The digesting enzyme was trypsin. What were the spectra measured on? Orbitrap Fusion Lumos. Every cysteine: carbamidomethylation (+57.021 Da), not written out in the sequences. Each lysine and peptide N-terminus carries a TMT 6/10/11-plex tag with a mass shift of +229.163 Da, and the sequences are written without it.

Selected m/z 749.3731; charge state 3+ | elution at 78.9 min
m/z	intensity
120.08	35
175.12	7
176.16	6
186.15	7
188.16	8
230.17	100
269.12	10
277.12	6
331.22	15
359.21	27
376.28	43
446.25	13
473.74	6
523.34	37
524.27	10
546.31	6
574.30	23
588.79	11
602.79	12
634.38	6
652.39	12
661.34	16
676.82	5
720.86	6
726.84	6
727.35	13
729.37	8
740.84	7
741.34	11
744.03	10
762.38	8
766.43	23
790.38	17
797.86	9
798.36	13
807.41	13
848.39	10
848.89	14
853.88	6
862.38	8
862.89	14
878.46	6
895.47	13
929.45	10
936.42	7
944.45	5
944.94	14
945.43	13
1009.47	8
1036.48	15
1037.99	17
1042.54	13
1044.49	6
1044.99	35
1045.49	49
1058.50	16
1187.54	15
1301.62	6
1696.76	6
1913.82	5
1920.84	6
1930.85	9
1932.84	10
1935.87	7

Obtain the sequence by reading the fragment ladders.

The precursor is at m/z 749.3731, its charge is 3+, and its neutral mass is 2245.097 Da.

Start at 19.018 (water plus a proton) and follow the y series from the C-terminus:
y1 376.28: +357.26 = K(+229.16)
y2 523.34: +147.06 = F
y3 652.39: +129.05 = E
y4 766.43: +114.04 = N
y5 895.47: +129.04 = E
y6 1042.54: +147.07 = F
MH+ - last y ion: 1203.56 = a gap, not read here

b ladder, starting at 1.007 for a proton, read from the N-terminus:
b1 359.21: +358.20 = E with the terminal +229.16
b2 446.25: +87.04 = S
b3 574.30: +128.05 = Q
b4 661.34: +87.04 = S
b5 790.38: +129.04 = E

Across the two ladders, b 790.38 to the complement of y 1042.54: 414.19 = a gap, not read here

These steps get as far as ESQSE[gap 414.19]FENEFK, leaving the gaps open.

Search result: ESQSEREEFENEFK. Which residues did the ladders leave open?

REE weighs 414.186, for the gap of 414.19.
Calculated mass 2245.090 Da; observed 2245.097 Da.

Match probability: 0.99
What each peak is:
| m/z | ion |
|---|---|
| 376.28 | y(1) |
| 523.34 | y(2) |
| 652.39 | y(3) |
| 766.43 | y(4) |
| 895.47 | y(5) |
| 1042.54 | y(6) |
| 944.45 | y(13)(2+) |
| 359.21 | b(1) |
| 446.25 | b(2) |
| 574.30 | b(3) |
| 661.34 | b(4) |
| 790.38 | b(5) |
| 473.74 | b(6)(2+) |
| 602.79 | b(8)(2+) |
| 740.84 | b(10)(2+) |
| 797.86 | b(11)(2+) |
| 862.38 | b(12)(2+) |
| 634.38 | y(3)-H2O |
| 929.45 | b(6)-NH3 |
| 1058.50 | b(7)-NH3 |
| 1187.54 | b(8)-NH3 |
| 331.22 | a(1) |
| 546.31 | a(3) |
| 762.38 | a(5) |
| 277.12 | EF internal |
| 120.08 | imm F |
| 230.17 | tag ion |
| 741.34 | b(10)(2+) isotope |
| 798.36 | b(11)(2+) isotope |
| 862.89 | b(12)(2+) isotope |